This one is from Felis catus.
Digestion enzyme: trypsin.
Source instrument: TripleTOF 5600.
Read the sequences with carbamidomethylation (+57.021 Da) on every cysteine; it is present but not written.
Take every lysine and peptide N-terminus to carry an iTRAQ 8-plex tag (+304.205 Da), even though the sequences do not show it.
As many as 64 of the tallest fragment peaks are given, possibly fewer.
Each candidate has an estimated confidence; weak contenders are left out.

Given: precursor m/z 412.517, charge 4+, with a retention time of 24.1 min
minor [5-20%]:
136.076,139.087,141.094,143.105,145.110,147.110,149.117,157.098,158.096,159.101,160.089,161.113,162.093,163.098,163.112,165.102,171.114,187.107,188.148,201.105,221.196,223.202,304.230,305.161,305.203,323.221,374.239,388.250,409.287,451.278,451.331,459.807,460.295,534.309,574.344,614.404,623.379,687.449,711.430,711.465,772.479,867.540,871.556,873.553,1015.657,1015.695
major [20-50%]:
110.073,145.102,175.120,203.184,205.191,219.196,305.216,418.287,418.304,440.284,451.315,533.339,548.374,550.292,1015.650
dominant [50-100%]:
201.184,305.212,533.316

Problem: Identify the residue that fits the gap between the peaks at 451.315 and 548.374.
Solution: The residue matching the gap of 97.059 is proline (P), residue mass 97.053.

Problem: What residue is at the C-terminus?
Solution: Lysine, symbol K.

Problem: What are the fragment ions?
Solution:
  305.212 whole tag
  409.287 y(4)++
  418.304 b(1)
  451.315 y(1)
  459.807 y(5)++
  533.316 b(2)
  548.374 y(2)
  687.449 y(3)-NH3
  711.430 b(4)-H2O
  1015.657 y(6)

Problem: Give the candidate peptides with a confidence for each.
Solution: IDVPTLRPK (99%)